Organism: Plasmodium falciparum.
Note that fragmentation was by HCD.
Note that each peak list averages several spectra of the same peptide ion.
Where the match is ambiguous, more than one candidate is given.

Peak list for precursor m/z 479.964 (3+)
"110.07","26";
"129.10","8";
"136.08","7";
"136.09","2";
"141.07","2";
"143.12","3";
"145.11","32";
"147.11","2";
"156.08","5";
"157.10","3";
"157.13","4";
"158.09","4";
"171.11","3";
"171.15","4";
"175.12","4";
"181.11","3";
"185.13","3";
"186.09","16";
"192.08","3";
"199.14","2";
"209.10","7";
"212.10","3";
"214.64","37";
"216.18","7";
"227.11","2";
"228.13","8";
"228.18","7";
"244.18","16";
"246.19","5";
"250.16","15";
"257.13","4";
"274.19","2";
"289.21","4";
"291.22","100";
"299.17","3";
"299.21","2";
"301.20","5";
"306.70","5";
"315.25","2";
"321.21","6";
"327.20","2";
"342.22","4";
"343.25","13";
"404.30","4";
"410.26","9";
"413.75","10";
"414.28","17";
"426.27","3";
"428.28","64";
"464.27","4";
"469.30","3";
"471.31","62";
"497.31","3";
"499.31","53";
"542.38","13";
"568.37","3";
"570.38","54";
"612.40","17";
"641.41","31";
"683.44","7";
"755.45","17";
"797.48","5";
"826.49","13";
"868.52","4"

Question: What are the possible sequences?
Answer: [+144.1021]-VVAGVANALAHK[+144.1021] [99%]

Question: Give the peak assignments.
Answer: 291.22 = y1, 428.28 = y2, 471.31 = b4, 570.38 = b5, 499.31 = y3, 214.64 = y2²⁺, 145.11 = intact tag, 641.41 = b6, 110.07 = imm H, 755.45 = b7, 612.40 = y4, 414.28 = b3, 186.09 = int(AN), 244.18 = b1, 250.16 = y3²⁺, 826.49 = b8, 542.38 = a5, 343.25 = b2, 410.26 = y2-H2O, 129.10 = int(GV-CO), 228.13 = int(VAG), 683.44 = y5, 216.18 = a1, 209.10 = int(AH), 306.70 = y4²⁺, 797.48 = y6, 157.13 = int(AL-CO), 158.09 = int(AN-CO), 868.52 = y7, 342.22 = y5²⁺, 257.13 = int(ANA), 157.10 = int(GV), 299.17 = int(NAL), 143.12 = int(VA-CO), 185.13 = int(AL), 181.11 = int(AH-CO), 171.11 = int(VA), 327.20 = int(VAGV), 315.25 = a2, 274.19 = y1-NH3

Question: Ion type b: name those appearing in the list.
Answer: b1, b2, b3, b4, b5, b6, b7 and b8.

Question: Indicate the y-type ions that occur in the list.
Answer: y1, y2, y3, y4, y5, y6 and y7.

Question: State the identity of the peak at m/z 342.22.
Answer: Identity of m/z 342.22: y5²⁺ - the last 5 residues (ALAHK), charge 2+.